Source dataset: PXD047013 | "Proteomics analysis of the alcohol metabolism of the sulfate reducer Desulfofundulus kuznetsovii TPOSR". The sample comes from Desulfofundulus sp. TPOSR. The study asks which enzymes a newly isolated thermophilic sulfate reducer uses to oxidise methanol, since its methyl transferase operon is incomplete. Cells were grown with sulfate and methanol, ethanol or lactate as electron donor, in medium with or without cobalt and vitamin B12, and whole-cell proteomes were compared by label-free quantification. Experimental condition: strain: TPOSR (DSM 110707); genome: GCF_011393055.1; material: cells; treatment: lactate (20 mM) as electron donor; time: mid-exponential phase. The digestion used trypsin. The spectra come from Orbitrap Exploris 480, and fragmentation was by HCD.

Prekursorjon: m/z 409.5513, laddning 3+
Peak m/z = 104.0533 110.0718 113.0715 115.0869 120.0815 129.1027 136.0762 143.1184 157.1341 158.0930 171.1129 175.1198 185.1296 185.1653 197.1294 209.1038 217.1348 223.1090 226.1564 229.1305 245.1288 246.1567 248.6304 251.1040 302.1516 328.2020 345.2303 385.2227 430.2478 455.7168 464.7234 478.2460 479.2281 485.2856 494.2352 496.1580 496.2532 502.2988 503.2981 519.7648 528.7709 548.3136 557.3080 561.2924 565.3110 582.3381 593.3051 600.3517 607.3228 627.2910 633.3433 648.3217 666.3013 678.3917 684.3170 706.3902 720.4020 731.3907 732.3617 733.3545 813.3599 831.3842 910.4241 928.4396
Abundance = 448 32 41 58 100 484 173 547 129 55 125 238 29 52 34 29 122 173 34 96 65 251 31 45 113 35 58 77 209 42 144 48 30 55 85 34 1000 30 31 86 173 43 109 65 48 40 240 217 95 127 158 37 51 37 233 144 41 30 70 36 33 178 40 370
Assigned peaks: y4 = 496.2532; a2 = 143.1184; immonium M = 104.0533; y8 = 928.4396; y2 = 246.1567; y1 = 175.1198; y6 = 684.3170; b6 = 600.3517; KPFG internal = 430.2478; y7 = 831.3842; SY-CO internal = 223.1090; immonium Y = 136.0762; y9^2 = 528.7709; y8^2 = 464.7234; y5 = 627.2910; b2 = 171.1129; PF-CO internal = 217.1348; PFG internal = 302.1516; immonium F = 120.0815; y2-NH3 = 229.1305; y9-H2O^2 = 519.7648; PF internal = 245.1288; y1-NH3 = 158.0930; y6-H2O = 666.3013; y4-H2O = 478.2460; SY internal = 251.1040; y8-H2O^2 = 455.7168; b6-H2O = 582.3381; y8-H2O = 910.4241; KP internal = 226.1564; y4^2 = 248.6304; b7 = 731.3907; y4-NH3 = 479.2281
Top candidate: AVKPFGMSYAR, very high, 99%
Elemental formula: C56H87N15O14S; Error: +3.5 ppm; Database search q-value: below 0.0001; Measured neutral mass: 1225.632 Da; Stretches of unproven order: A1-V2, S8-Y9